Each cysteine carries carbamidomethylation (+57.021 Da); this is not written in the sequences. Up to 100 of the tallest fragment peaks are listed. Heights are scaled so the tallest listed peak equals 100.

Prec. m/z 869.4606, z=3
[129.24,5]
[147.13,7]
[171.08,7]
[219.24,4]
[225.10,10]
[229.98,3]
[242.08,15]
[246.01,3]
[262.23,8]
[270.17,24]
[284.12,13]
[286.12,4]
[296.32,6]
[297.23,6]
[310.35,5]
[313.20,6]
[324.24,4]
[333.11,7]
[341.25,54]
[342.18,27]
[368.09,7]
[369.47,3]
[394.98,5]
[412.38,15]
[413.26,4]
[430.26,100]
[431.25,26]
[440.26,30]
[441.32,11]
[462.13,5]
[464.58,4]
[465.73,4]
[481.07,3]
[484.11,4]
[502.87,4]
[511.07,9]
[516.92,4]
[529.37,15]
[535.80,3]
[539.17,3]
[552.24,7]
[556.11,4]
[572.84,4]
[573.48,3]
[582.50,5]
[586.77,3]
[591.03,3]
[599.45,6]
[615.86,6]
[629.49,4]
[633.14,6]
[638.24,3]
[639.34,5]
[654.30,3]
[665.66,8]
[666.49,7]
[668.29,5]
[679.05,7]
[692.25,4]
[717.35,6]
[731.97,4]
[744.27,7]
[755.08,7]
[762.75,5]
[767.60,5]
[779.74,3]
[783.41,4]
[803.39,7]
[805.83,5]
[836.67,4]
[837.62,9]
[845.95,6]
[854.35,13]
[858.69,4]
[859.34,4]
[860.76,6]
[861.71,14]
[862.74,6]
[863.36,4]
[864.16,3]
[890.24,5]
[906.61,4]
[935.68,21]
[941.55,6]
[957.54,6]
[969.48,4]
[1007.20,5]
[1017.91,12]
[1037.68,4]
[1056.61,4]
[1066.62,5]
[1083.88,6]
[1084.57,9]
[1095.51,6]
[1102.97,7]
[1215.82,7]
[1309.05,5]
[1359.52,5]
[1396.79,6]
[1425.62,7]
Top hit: VAVAVPAGAAQGEATVIENDLTVPADK
Match confidence: highly likely, 90%
Mass error: +0.0 ppm
Intensity explained: 41%
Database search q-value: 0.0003
Order not fixed by the main ion series: V1-A2, P6-Q11, G12-T22
Peak annotations: 147.13 [y1] | 171.08 [b2] | 242.08 [a3] | 262.23 [y2] | 270.17 [b3] | 333.11 [y3] | 341.25 [b4] | 412.38 [a5 or y4-H2O] | 430.26 [y4] | 431.25 [y4 isotope] | 440.26 [b5] | 441.32 [b5 isotope] | 529.37 [y5] | 935.68 [b11]

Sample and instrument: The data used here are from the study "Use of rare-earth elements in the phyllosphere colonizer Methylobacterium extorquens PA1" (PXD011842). Sample species: Methylorubrum extorquens PA1. Conditions of this sample: strain: PA1; material: bacterial cells. Protease used: trypsin. Spectra were acquired by HCD fragmentation; the instrument was Orbitrap Fusion. The fragment scans are low resolution (about ±0.5 m/z).